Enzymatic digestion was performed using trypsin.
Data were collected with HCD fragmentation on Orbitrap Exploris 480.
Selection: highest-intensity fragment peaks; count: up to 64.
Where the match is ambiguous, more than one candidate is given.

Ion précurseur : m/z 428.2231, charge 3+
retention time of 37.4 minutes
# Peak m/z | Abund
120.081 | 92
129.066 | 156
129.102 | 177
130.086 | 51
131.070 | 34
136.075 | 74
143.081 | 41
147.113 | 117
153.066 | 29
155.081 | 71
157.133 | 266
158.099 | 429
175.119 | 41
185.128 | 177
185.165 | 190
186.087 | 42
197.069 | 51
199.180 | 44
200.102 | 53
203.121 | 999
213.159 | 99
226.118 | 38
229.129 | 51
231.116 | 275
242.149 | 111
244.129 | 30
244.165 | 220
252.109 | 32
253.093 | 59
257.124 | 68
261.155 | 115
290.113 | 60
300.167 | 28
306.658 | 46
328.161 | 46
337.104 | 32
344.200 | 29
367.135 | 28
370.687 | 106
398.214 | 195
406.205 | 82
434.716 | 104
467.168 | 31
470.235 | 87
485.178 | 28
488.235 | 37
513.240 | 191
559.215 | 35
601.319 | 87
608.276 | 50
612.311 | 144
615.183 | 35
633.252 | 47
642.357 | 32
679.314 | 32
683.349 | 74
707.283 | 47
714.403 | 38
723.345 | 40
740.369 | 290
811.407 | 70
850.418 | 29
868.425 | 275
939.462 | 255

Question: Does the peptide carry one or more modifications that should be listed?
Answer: No modification to report.

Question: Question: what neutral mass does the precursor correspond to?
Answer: From (m/z − 1.00728) × 3 we get 1281.647 Da.

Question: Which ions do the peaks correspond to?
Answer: {"y1 +K": 147.113, "y2 +N": 261.155, "y3 +H": 398.214, "y4 +D": 513.240, "y4 2+": 257.124, "y5 +V": 612.311, "y5 2+": 306.658, "y6 +A": 683.349, "y7 +G": 740.369, "y7 2+": 370.687, "y8 +A": 811.407, "y8 2+": 406.205, "y9 +G": 868.425, "y9 2+": 434.716, "y10 +A": 939.462, "y10 2+": 470.235, "b2 +MV": 231.116, "b3 +I": 344.200, "y1-H2O": 129.102, "y1-NH3": 130.086, "y2-NH3": 244.129, "y7-NH3": 723.345, "y9-H2O": 850.418, "a2": 203.121, "int(AG)": 129.066, "int(IA-CO)": 157.133, "int(IA)": 185.128, "int(VI-CO)": 185.165, "int(GAG)": 186.087, "int(AGA)": 200.102, "int(VI)": 213.159, "int(IAG)": 242.149, "int(HN)": 252.109, "int(DH)": 253.093, "int(DHN)": 367.135}

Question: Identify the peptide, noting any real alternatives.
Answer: MVIAGAGAVDHNK
Match probability: 0.99
Next best: none in contention

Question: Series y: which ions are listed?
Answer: y1, y2, y3, y4, y5, y6, y7, y8, y9 and y10.

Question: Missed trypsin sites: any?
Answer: Zero missed sites.

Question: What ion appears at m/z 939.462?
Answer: For m/z 939.462, the assignment is y10: the last 10 residues (AGAGAVDHNK), charge 1+.